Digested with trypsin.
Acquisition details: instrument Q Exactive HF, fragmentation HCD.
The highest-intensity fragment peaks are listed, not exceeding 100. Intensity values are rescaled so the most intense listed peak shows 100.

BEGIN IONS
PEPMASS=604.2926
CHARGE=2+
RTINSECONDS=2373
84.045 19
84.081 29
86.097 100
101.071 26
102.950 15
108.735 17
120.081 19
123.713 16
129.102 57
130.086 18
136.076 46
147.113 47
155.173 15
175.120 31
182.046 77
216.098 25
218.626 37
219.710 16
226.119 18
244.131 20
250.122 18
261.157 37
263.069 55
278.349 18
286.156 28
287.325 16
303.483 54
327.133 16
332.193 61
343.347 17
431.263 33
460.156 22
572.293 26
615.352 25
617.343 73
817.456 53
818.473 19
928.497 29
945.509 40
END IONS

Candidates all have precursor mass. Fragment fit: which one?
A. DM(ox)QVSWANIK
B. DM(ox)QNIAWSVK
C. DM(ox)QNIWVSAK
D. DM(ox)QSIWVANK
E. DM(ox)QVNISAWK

D, i.e. DM(ox)QSIWVANK. Matched b and y ion counts: 4 for A, 4 for B, 4 for C, 8 for D and 4 for E.

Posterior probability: 99%
Annotation: 84.05: Imm-Q-NH3, 84.08: Imm-K-NH3, 86.10: Imm-L/I, 101.07: Imm-Q, 129.10: y1-H2O, 130.09: y1-NH3, 147.11: y1, 216.10: internal QS, 244.13: y2-NH3, 261.16: y2, 263.07: b2, 286.16: internal WV, 327.13: b3-CH4SO, 332.19: y3, 431.26: y4, 460.16: b4-H2O, 572.29: precursor-CH4SO²⁺, 617.34: y5, 817.46: y7, 928.50: y8-NH3, 945.51: y8